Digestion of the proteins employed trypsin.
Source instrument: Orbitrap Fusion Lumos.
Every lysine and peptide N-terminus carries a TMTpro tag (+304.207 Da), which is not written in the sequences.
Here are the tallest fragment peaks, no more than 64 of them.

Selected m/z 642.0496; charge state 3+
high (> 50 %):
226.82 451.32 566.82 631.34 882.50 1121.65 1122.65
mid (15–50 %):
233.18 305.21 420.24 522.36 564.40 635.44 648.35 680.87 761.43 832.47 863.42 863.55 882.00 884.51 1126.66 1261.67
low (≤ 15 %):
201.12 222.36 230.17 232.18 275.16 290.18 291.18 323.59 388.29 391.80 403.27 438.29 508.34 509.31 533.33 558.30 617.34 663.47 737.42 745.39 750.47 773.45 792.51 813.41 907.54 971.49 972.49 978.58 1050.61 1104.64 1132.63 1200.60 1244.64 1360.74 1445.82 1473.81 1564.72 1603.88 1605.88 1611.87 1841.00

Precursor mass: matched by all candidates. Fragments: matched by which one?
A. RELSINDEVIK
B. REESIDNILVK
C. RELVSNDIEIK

The answer is RELSINDEVIK, option A.

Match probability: 99%
Annotation: y1 (451.32); y2 (564.40); y3 (663.47); y4 (792.51); y5 (907.54); b6^2 (509.31); b7 (1132.63); b7^2 (566.82); b8 (1261.67); b8^2 (631.34); b9 (1360.74); b9^2 (680.87); b10 (1473.81); b10^2 (737.42); y10-18 (1445.82); b4-17 (773.45); b7-17^2 (558.30); b8-17 (1244.64); a7 (1104.64); intact tag (305.21)